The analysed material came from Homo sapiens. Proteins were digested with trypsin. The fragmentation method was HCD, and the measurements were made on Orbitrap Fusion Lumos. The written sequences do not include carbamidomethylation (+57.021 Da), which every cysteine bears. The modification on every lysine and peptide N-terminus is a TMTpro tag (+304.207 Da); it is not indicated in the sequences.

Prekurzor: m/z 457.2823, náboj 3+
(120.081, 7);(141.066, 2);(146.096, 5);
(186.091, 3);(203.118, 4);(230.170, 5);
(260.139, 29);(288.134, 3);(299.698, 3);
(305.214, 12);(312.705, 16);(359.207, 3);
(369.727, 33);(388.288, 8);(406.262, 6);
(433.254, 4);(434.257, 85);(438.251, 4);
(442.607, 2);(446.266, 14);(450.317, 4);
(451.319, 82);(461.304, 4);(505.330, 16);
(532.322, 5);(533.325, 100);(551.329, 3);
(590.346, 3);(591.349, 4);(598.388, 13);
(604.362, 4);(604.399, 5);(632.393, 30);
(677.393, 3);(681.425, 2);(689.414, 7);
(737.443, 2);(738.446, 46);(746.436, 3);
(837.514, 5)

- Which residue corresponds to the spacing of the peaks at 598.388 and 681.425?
  The gap amounts to 83.037; the matching residue is threonine (T) with dehydration at residue mass 83.037.

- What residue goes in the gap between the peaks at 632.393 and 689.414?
  The gap is 57.021, which matches glycine (G), residue mass 57.021.

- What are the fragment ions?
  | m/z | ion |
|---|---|
| 120.081 | imm F |
| 141.066 | int(GT(-h2o)) |
| 288.134 | int(GT(-h2o)F) |
| 299.698 | y2++ |
| 305.214 | whole tag |
| 369.727 | y4++ |
| 406.262 | a1 |
| 434.257 | b1 |
| 451.319 | y1 |
| 505.330 | a2 |
| 533.325 | b2 |
| 598.388 | y2 |
| 604.399 | a3 |
| 632.393 | b3 |
| 681.425 | y3 |
| 689.414 | b4 |
| 738.446 | y4 |
| 837.514 | y5 |

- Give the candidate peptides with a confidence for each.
  EVVGT(-h2o)FK - 90%

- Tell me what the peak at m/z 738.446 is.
  The peak at m/z 738.446 belongs to y4, i.e. the last 4 residues (GTFK), charge 1+.

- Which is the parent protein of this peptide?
  Branched-chain-amino-acid aminotransferase, cytosolic (BCAT1, P54687), residues 20 to 26.

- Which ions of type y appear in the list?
  y1, y2, y3, y4 and y5.

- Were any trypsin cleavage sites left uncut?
  Missed cleavages: none.